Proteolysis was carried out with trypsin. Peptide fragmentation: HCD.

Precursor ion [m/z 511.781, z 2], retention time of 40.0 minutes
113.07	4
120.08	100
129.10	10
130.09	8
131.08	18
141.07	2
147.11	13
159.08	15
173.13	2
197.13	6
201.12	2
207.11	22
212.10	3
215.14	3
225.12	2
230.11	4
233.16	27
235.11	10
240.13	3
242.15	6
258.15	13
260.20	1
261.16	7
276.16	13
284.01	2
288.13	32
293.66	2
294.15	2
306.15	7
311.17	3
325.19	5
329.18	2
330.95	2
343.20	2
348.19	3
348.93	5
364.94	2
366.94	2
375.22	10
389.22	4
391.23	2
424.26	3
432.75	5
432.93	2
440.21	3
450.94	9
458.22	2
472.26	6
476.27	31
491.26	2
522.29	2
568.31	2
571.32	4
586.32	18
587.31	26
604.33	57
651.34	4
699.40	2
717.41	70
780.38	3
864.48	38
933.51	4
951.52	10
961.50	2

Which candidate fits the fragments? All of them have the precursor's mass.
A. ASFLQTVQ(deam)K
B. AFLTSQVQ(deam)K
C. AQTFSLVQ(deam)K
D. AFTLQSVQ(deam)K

ASFLQTVQ(deam)K, candidate A.

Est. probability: 0.99
Interpreted peaks:
- y1 +K, 147.11
- y2 +Q(deam), 276.16
- y3 +V, 375.22
- y4 +T, 476.27
- y5 +Q, 604.33
- y6 +L, 717.41
- y7 +F, 864.48
- y7^2+, 432.75
- y8 +S, 951.52
- b2 +AS, 159.08
- b3 +F, 306.15
- y1-H2O, 129.10
- y1-NH3, 130.09
- y2-H2O, 258.15
- y5-H2O, 586.32
- y5-NH3, 587.31
- y5-H2O^2+, 293.66
- y6-H2O, 699.40
- y8-H2O, 933.51
- b2-H2O, 141.07
- b3-H2O, 288.13
- a2, 131.08
- internal TV-CO, 173.13
- internal TV, 201.12
- internal SF-CO, 207.11
- internal QT-H2O, 212.10
- internal QT, 230.11
- internal FL-CO, 233.16
- internal SF, 235.11
- internal LQ, 242.15
- internal FL, 261.16
- internal QTV-H2O, 311.17
- internal LQT-H2O, 325.19
- internal QTV, 329.18
- internal LQT, 343.20
- internal SFL, 348.19
- internal FLQ, 389.22
- internal QTVQ(deam), 458.22
- imm(F), 120.08